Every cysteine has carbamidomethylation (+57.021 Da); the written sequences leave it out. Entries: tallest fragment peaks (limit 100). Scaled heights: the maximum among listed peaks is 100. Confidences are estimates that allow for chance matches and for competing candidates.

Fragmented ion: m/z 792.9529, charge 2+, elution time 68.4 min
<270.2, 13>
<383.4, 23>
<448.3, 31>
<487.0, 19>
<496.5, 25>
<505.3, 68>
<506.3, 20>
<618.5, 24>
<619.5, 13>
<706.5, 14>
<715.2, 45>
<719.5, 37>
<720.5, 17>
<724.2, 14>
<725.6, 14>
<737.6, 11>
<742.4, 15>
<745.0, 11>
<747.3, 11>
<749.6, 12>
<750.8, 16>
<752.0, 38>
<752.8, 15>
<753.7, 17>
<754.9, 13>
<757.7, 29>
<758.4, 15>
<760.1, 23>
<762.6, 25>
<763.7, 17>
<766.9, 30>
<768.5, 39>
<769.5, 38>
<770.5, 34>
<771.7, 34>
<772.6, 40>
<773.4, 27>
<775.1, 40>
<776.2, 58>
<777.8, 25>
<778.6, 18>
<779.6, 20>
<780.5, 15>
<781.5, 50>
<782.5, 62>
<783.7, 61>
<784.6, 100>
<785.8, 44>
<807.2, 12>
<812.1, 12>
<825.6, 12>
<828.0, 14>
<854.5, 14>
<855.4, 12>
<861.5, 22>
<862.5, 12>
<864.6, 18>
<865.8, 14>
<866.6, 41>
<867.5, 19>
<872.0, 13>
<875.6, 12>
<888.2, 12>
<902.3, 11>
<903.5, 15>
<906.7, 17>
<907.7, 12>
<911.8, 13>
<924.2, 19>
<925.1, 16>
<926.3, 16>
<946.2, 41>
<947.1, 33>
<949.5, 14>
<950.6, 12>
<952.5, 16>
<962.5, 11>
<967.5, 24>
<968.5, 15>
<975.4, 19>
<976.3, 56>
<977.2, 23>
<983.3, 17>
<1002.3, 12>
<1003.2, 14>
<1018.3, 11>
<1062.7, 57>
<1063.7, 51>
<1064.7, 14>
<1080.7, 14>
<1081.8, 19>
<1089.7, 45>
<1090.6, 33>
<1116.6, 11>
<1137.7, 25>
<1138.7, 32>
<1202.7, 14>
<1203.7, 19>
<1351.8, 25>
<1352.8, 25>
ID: (carb)-LLLINNAATLGDVSK, probability 0.85
Formula: C69H121N19O23 | Matched intensity: 30% | Backbone bonds with an ion: 11 of 14 | Protein's organism: Mus musculus | Neutral mass: 1583.891 Da | Residues whose order the peaks leave open: D12-V13, S14-K15
Matched peaks: b2 = 270.2, b3 = 383.4, y4 = 448.3, b4 = 496.5, y5 = 505.3, y5 M+1 = 506.3, y6 = 618.5, y6 M+1 = 619.5, b6-H2O = 706.5, y14 2+ = 715.2, y7 = 719.5, y7 M+1 = 720.5, y9 = 861.5, y9 M+1 = 862.5, b8 = 866.6, b8 M+1 = 867.5, b9 = 967.5, b9 M+1 = 968.5, y10 = 975.4, b10-H2O = 1062.7, b10 = 1080.7, y11 = 1089.7, y11 M+1 = 1090.6, b11 = 1137.7, y12 = 1202.7, b13 = 1351.8, b13 M+1 = 1352.8

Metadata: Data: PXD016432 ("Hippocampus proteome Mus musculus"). The sample was sourced from Mus musculus. Proteolysis was carried out with trypsin. Instrument and fragmentation method: Orbitrap Fusion ETD, CID. Fragment tolerance: 0.5 m/z.